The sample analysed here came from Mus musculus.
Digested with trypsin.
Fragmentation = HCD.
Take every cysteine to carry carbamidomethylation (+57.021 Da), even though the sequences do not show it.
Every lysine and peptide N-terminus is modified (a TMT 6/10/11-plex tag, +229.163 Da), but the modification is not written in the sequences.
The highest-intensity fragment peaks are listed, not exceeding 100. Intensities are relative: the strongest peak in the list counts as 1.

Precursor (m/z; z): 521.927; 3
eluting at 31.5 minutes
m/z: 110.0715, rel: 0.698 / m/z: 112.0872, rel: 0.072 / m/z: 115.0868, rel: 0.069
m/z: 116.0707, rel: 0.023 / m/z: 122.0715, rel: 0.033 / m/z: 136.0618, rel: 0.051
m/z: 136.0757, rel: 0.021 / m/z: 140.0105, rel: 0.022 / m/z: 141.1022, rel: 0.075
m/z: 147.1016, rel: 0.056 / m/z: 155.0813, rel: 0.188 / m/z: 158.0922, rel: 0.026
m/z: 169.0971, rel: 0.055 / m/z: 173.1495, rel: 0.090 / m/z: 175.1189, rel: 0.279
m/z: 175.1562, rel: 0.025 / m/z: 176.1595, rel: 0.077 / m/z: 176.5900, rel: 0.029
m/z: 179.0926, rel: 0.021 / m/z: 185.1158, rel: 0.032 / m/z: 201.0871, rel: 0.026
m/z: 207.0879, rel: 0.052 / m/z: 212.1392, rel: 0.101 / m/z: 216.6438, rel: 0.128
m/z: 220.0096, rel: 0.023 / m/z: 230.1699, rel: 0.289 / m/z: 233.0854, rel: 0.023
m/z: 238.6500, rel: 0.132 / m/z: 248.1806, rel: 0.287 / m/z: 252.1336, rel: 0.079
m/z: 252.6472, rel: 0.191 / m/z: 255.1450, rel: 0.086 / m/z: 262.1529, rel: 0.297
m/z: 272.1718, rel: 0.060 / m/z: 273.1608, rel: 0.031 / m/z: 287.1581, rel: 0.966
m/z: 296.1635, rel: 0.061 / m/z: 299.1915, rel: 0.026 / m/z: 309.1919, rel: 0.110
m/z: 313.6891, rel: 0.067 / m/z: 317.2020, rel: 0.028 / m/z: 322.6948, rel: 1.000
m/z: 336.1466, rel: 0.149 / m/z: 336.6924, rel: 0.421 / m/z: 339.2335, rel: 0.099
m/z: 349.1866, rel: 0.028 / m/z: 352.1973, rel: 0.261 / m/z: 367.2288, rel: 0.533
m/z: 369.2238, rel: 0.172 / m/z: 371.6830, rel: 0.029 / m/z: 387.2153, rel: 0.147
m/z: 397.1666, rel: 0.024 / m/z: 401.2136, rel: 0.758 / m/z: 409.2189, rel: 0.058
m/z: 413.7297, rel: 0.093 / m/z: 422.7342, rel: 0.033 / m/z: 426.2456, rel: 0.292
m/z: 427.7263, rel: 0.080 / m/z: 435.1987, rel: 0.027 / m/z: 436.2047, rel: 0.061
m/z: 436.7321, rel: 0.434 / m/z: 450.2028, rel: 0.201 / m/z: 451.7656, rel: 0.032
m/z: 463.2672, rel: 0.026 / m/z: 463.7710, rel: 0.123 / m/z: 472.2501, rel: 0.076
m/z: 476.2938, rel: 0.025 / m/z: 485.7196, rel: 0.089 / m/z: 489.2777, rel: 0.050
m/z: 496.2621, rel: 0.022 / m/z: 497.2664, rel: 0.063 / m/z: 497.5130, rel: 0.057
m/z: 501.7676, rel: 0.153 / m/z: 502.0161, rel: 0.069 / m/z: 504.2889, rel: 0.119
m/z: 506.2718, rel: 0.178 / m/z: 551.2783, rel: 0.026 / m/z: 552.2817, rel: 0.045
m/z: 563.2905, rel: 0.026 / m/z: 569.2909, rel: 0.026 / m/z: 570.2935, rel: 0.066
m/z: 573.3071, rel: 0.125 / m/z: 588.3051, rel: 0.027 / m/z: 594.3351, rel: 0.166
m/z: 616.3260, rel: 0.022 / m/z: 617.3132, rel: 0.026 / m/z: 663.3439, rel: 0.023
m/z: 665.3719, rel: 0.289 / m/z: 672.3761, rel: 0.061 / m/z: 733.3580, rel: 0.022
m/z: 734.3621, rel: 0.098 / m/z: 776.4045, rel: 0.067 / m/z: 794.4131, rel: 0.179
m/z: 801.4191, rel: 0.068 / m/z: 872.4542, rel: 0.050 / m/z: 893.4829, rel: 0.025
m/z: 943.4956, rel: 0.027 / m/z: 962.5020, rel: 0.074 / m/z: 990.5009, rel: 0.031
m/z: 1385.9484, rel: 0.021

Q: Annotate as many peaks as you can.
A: 110.0715 (immonium H) | 112.0872 (immonium R-NH3) | 141.1022 (internal-AP-CO) | 155.0813 (internal-PG) | 158.0922 (y1-NH3) | 169.0971 (internal-AP) | 175.1189 (y1) | 185.1158 (y3^2+) | 201.0871 (internal-EA) | 230.1699 (tag ion) | 252.1336 (internal-PGP) | 252.6472 (b2^2+) | 255.1450 (y2-NH3) | 262.1529 (y5^2+) | 272.1718 (y2) | 287.1581 (b3-H3PO4^2+) | 336.1466 (b3^2+) | 336.6924 (b4-H3PO4^2+) | 339.2335 (a1) | 349.1866 (internal-PGPP) | 352.1973 (y3-NH3) | 367.2288 (b1) | 369.2238 (y3) | 401.2136 (b5-H3PO4^2+) | 409.2189 (y4-NH3) | 426.2456 (y4) | 436.7321 (b6-H3PO4^2+) | 450.2028 (b5^2+) | 472.2501 (b7-H3PO4^2+) | 476.2938 (a2) | 485.7196 (b6^2+) | 504.2889 (b2) | 506.2718 (y5-NH3) | 573.3071 (b3-H3PO4) | 594.3351 (y6) | 665.3719 (y7) | 672.3761 (b4-H3PO4) | 776.4045 (y8-H2O) | 794.4131 (y8) | 801.4191 (b5-H3PO4) | 872.4542 (b6-H3PO4) | 893.4829 (y9) | 943.4956 (b7-H3PO4) | 962.5020 (y10-H3PO4)

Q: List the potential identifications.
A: HHS[+79.9663]VEAAPGPPR
Reliability: 99%